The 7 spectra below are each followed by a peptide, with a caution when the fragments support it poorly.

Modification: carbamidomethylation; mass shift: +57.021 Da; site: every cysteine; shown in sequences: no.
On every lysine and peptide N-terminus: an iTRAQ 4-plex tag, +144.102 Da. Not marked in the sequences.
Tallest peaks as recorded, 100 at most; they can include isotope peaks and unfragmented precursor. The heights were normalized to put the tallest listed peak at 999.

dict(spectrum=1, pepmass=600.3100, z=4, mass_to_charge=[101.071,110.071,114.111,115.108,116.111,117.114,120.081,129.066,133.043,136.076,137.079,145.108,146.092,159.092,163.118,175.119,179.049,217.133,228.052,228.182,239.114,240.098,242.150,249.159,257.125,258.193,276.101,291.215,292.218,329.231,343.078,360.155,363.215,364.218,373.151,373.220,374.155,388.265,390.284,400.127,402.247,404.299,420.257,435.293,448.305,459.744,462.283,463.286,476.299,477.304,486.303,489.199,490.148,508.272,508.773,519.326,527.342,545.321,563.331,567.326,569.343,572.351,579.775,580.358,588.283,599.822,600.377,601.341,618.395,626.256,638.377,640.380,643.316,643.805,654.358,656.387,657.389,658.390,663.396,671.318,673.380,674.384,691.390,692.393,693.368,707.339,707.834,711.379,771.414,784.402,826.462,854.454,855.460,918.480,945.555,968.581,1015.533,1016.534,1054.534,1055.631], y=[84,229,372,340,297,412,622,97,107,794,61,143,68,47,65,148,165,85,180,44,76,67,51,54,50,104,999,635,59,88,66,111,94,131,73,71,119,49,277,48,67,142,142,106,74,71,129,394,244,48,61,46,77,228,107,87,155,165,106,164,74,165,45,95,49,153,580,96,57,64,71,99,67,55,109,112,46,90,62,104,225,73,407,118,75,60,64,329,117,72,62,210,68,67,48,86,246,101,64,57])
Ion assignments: 101.071 (Q immonium), 110.071 (H immonium), 114.111 (reporter), 115.108 (reporter), 116.111 (reporter), 117.114 (reporter), 120.081 (F immonium), 133.043 (C(cam) immonium), 136.076 (Y immonium), 137.079 (Y immonium isotope), 145.108 (cleaved tag), 242.150 (int LQ), 257.125 (int QQ), 258.193 (b1), 291.215 (y1), 292.218 (y1 isotope), 329.231 (b2), 360.155 (int PFD), 390.284 (y2), 448.305 (a3), 459.744 (y6(2+)), 476.299 (b3), 477.304 (b3 isotope), 489.199 (int PFDE), 508.272 (y7(2+)), 508.773 (y7(2+) isotope), 527.342 (y3), 545.321 (b4-H2O), 563.331 (b4), 579.775 (y8-NH3(2+)), 588.283 (y8(2+)), 626.256 (int PFDEH), 638.377 (y4-H2O), 643.316 (y9-H2O(2+)), 643.805 (y9-NH3(2+)), 656.387 (y4), 657.389 (y4 isotope), 663.396 (a5), 673.380 (b5-H2O), 674.384 (b5-H2O isotope), 691.390 (b5), 692.393 (b5 isotope), 707.339 (y10-H2O(2+)), 707.834 (y10-NH3(2+)), 771.414 (y5), 826.462 (a6), 854.454 (b6), 855.460 (b6 isotope), 918.480 (y6), 1015.533 (y7), 1016.534 (y7 isotope)
Putative peptide: IAFSQYLQQCPFDEHVK (confidence 99%)
Chemical formula: C104[13C]6H164N26[15N]2O30S; Precursor error: +3.3 ppm; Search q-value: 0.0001; From protein: Albumin (ALB, P02769); Protein positions: 49-65; Taxon: Bos taurus

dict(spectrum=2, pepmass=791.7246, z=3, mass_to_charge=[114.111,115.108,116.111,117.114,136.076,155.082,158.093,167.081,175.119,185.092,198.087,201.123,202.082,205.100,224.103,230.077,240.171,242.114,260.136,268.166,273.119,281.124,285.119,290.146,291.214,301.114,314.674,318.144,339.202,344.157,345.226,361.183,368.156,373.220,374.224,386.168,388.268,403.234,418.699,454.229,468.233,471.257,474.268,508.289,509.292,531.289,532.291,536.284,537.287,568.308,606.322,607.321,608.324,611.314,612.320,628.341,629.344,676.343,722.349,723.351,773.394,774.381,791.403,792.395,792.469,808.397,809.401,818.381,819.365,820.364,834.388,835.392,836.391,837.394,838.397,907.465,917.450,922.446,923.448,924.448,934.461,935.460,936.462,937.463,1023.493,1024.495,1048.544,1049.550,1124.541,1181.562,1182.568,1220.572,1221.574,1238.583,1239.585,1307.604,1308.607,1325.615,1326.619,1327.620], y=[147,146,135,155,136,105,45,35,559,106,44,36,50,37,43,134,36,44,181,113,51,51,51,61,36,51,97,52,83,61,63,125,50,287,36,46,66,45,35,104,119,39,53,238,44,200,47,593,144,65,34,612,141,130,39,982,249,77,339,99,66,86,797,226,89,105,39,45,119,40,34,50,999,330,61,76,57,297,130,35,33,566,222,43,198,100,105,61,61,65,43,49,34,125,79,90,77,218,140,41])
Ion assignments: 114.111 (reporter), 115.108 (reporter), 116.111 (reporter), 117.114 (reporter), 136.076 (Y immonium), 155.082 (int PG), 158.093 (y1-NH3), 175.119 (y1), 201.123 (int LS), 202.082 (int SGG), 230.077 (int N[Deamidated]N), 260.136 (b1), 268.166 (int PGI), 273.119 (y2-NH3), 290.146 (y2), 301.114 (int AN[Deamidated]N), 314.674 (y6(2+)), 318.144 (int YPG), 339.202 (int PGIA), 344.157 (y3-NH3), 345.226 (a2), 361.183 (y3), 373.220 (b2), 374.224 (b2 isotope), 454.229 (int PGIAD), 474.268 (y4), 508.289 (a3), 509.292 (a3 isotope), 531.289 (y5), 532.291 (y5 isotope), 536.284 (b3), 537.287 (b3 isotope), 607.321 (b4), 608.324 (b4 isotope), 611.314 (y6-NH3), 612.320 (y6-NH3 isotope), 628.341 (y6), 629.344 (y6 isotope), 722.349 (b5), 723.351 (b5 isotope), 773.394 (y7-H2O), 774.381 (y7-NH3), 808.397 (a6), 809.401 (a6 isotope), 818.381 (b6-H2O), 819.365 (b6-NH3), 820.364 (b6-NH3 isotope), 836.391 (b6), 837.394 (b6 isotope), 838.397 (b6 2nd isotope), 907.465 (a7), 917.450 (b7-H2O), 922.446 (y8), 923.448 (y8 isotope), 924.448 (y8 2nd isotope), 935.460 (b7), 936.462 (b7 isotope), 937.463 (b7 2nd isotope), 1023.493 (y9), 1024.495 (y9 isotope), 1048.544 (b8), 1049.550 (b8 isotope), 1124.541 (y10), 1181.562 (y11), 1182.568 (y11 isotope), 1220.572 (y12-H2O), 1221.574 (y12-H2O isotope), 1238.583 (y12), 1239.585 (y12 isotope), 1307.604 (y13-H2O), 1308.607 (y13-H2O isotope), 1325.615 (y13), 1326.619 (y13 isotope), 1327.620 (y13 2nd isotope)
Putative peptide: DLYAN[Deamidated]NVLSGGTTMYPGIADR (confidence 90%) or DLYANN[Deamidated]VLSGGTTMYPGIADR (confidence 10%)
The site of the modification is ambiguous.
Chemical formula: C100[13C]3H161N26[15N]O35S; Precursor error: +3.4 ppm

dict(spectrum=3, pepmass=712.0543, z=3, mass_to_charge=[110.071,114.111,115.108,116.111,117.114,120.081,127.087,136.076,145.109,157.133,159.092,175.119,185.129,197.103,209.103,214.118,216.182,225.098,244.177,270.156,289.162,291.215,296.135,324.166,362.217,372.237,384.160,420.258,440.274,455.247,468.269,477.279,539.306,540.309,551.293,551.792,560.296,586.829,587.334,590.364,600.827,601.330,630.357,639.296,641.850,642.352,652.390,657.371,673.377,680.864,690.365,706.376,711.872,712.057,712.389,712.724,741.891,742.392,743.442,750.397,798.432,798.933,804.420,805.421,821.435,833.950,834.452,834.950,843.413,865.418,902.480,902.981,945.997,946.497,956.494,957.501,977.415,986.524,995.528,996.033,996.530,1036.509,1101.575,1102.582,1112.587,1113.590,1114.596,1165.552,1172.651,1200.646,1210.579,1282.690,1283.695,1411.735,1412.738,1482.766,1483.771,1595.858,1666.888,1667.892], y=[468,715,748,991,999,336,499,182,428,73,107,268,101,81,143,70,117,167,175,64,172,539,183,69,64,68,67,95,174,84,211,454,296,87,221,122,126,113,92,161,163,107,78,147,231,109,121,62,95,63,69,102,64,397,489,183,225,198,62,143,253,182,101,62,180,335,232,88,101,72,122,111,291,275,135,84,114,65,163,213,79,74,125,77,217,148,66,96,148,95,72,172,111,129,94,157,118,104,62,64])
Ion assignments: no assignments
Putative peptide: none found

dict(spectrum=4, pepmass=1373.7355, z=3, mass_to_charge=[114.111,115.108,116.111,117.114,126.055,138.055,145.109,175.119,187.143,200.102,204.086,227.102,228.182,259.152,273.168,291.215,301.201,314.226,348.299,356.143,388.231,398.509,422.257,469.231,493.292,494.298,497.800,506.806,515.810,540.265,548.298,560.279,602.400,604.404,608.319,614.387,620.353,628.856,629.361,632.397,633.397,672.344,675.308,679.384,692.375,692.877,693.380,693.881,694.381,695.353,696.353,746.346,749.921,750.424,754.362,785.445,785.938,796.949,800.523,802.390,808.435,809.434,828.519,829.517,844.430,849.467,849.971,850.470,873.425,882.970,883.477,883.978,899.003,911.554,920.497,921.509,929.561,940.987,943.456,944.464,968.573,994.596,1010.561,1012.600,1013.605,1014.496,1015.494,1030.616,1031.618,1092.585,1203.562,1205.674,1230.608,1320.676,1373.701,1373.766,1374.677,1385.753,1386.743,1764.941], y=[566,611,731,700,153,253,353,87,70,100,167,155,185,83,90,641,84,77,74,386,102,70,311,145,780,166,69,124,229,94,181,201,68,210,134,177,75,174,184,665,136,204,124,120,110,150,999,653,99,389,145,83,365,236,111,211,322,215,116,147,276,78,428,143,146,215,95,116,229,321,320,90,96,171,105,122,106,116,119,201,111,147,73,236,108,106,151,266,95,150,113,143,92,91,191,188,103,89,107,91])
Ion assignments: 114.111 (reporter), 115.108 (reporter), 116.111 (reporter), 117.114 (reporter), 145.109 (cleaved tag), 200.102 (int AQ), 227.102 (int PE), 273.168 (b1), 291.215 (y1), 356.143 (int PEE), 388.231 (int DK), 422.257 (y2), 469.231 (int PEEI), 493.292 (y3), 494.298 (y3 isotope), 506.806 (b7-H2O(2+)), 515.810 (b7(2+)), 540.265 (int PEEIA), 560.279 (int N[Deamidated]GDK), 604.404 (a3), 608.319 (y4), 614.387 (b3-H2O), 628.856 (b9(2+)), 629.361 (b9(2+) isotope), 632.397 (b3), 633.397 (b3 isotope), 693.380 (b10(2+)), 693.881 (b10(2+) isotope), 694.381 (b10(2+) 2nd isotope), 695.353 (y5), 696.353 (y5 isotope), 749.921 (b11(2+)), 750.424 (b11(2+) isotope), 785.445 (b12(2+)), 796.949 (y12(2+)), 800.523 (a5), 808.435 (y6), 809.434 (y6 isotope), 828.519 (b5), 829.517 (b5 isotope), 849.467 (b13(2+)), 849.971 (b13(2+) isotope), 850.470 (b13(2+) 2nd isotope), 882.970 (y14(2+)), 883.477 (y14(2+) isotope), 883.978 (y14(2+) 2nd isotope), 899.003 (b14(2+)), 911.554 (b6-H2O), 929.561 (b6), 1012.600 (b7-H2O), 1013.605 (b7-H2O isotope), 1030.616 (b7), 1031.618 (b7 isotope), 1092.585 (y9), 1205.674 (y10), 1385.753 (b10), 1764.941 (y14)
Putative peptide: QSKPVTTPEEIAQVATISAN[Deamidated]GDKDIGNIISDAMK (confidence 90%)
Chemical formula: C166[13C]12H300N44[15N]4O60S; Precursor error: -1.4 ppm; From protein: 60 kDa heat shock protein, mitochondrial (Hspd1, P63038); Protein positions: 158-191; Taxon: Mus musculus

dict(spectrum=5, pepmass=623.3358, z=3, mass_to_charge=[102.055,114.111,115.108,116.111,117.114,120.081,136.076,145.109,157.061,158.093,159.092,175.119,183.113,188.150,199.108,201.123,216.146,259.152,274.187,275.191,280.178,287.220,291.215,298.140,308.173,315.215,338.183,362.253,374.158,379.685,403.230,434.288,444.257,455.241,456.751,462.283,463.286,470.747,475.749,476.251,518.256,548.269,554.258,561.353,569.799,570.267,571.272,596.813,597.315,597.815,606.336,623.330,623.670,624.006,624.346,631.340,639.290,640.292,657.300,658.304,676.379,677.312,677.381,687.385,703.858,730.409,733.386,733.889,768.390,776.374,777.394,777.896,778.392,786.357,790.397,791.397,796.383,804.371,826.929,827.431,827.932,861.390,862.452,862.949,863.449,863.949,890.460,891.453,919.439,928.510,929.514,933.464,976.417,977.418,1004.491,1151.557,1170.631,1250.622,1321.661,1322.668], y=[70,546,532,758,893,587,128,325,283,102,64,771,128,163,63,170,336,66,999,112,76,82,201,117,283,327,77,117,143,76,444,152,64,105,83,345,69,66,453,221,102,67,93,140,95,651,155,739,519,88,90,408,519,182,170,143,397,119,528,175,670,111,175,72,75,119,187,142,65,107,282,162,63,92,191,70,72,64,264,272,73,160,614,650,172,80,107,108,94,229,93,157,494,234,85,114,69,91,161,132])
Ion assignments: 102.055 (E immonium), 114.111 (reporter), 115.108 (reporter), 116.111 (reporter), 117.114 (reporter), 120.081 (F immonium), 145.109 (cleaved tag), 158.093 (y1-NH3), 175.119 (y1), 183.113 (int TV-H2O), 188.150 (a1), 199.108 (int PT), 201.123 (int TV), 216.146 (b1), 274.187 (y2), 275.191 (y2 isotope), 287.220 (a2), 315.215 (b2), 403.230 (y3), 434.288 (a3), 462.283 (b3), 463.286 (b3 isotope), 518.256 (y4), 561.353 (b4), 596.813 (y10(2+)), 597.315 (y10(2+) isotope), 597.815 (y10(2+) 2nd isotope), 623.330 (precursor(3+)), 623.670 (precursor(3+) isotope), 624.006 (precursor(3+) 2nd isotope), 624.346 (precursor(3+) 3rd isotope), 631.340 (y5), 676.379 (b5), 677.381 (b5 isotope), 703.858 (y12(2+)), 730.409 (y6), 768.390 (y13-H2O(2+)), 777.394 (y13(2+)), 777.896 (y13(2+) isotope), 778.392 (y13(2+) 2nd isotope), 826.929 (y14(2+)), 827.431 (y14(2+) isotope), 827.932 (y14(2+) 2nd isotope), 928.510 (y8), 929.514 (y8 isotope)
Putative peptide: AVFVDLEPTVIDEVR and a sodium ion in place of a proton (+21.982 Da), position not fixed by the fragments (confidence 90%)

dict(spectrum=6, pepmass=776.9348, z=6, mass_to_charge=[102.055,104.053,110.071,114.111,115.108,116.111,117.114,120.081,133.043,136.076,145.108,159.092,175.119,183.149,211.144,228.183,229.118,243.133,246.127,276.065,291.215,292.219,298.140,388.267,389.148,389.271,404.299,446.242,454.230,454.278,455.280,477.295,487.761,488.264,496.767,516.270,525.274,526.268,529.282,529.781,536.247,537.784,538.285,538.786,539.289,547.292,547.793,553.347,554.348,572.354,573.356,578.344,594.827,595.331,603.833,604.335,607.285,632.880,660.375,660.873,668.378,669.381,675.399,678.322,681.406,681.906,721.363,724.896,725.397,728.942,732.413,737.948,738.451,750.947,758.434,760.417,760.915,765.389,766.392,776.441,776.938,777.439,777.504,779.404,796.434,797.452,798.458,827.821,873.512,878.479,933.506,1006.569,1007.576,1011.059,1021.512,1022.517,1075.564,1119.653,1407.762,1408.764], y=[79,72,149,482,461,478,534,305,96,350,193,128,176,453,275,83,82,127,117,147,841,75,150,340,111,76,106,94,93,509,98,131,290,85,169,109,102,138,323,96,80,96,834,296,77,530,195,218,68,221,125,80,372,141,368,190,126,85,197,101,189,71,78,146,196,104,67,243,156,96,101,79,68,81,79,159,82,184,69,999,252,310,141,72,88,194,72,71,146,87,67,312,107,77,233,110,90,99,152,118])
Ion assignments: 102.055 (E immonium), 114.111 (reporter), 115.108 (reporter), 116.111 (reporter), 117.114 (reporter), 133.043 (C(cam) immonium), 136.076 (Y immonium), 145.108 (cleaved tag), 183.149 (int LP-CO), 211.144 (int LP), 229.118 (int LD), 243.133 (int LE), 276.065 (int DC), 291.215 (y1), 292.219 (y1 isotope), 389.148 (int LDC), 446.242 (b7(2+)), 454.230 (int PLQD), 454.278 (y2), 455.280 (y2 isotope), 487.761 (b8-H2O(2+)), 488.264 (b8-H2O(2+) isotope), 496.767 (b8(2+)), 538.285 (b9-H2O(2+)), 538.786 (b9-H2O(2+) isotope), 539.289 (b9-H2O(2+) 2nd isotope), 547.292 (b9(2+)), 547.793 (b9(2+) isotope), 553.347 (y3), 554.348 (y3 isotope), 594.827 (b10-H2O(2+)), 595.331 (b10-H2O(2+) isotope), 603.833 (b10(2+)), 604.335 (b10(2+) isotope), 660.375 (b11(2+)), 660.873 (b11(2+) isotope), 668.378 (y4), 669.381 (y4 isotope), 724.896 (b12(2+)), 725.397 (b12(2+) isotope), 760.417 (b13(2+)), 760.915 (b13(2+) isotope), 779.404 (y5-NH3), 796.434 (y5), 1006.569 (y7), 1007.576 (y7 isotope), 1075.564 (b9-H2O), 1119.653 (y8)
Putative peptide: KDGSASGTTLLEALDCILPPTRPTDKPLRLPLQDVYK at M+1 (confidence 90%)
Chemical formula: C196[13C]12H348N52[15N]4O61S; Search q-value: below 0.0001; From protein: Elongation factor 1-alpha 1 (Eef1a1, P10126); Protein positions: 219-255; Taxon: Mus musculus

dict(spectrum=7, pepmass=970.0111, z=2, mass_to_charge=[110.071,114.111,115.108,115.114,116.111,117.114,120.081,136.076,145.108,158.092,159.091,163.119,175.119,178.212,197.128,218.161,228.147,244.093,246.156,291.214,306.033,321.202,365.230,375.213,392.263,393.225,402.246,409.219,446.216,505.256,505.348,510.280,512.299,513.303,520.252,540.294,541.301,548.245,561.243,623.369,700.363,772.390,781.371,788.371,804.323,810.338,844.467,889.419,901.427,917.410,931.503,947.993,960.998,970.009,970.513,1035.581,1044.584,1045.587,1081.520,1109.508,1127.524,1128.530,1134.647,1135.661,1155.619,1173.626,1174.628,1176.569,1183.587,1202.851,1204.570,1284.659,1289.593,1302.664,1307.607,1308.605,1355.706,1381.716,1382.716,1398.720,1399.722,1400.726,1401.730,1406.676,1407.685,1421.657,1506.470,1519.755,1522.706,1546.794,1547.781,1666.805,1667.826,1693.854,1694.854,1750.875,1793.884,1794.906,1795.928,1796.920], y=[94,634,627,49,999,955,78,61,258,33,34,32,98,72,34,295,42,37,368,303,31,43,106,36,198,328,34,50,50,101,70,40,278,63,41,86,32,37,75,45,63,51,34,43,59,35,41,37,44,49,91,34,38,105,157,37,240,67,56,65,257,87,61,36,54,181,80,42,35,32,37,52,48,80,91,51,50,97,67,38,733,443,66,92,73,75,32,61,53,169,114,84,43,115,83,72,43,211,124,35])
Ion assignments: no assignments
Putative peptide: no reliable match

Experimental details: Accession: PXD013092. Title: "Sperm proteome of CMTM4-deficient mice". Sample: Mus musculus. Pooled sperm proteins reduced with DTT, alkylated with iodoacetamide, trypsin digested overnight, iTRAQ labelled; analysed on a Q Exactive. Experimental condition: material: sperm; itraq mix: Cmtm4 knockout and wild type. enzyme=trypsin. Acquisition was done on Q Exactive.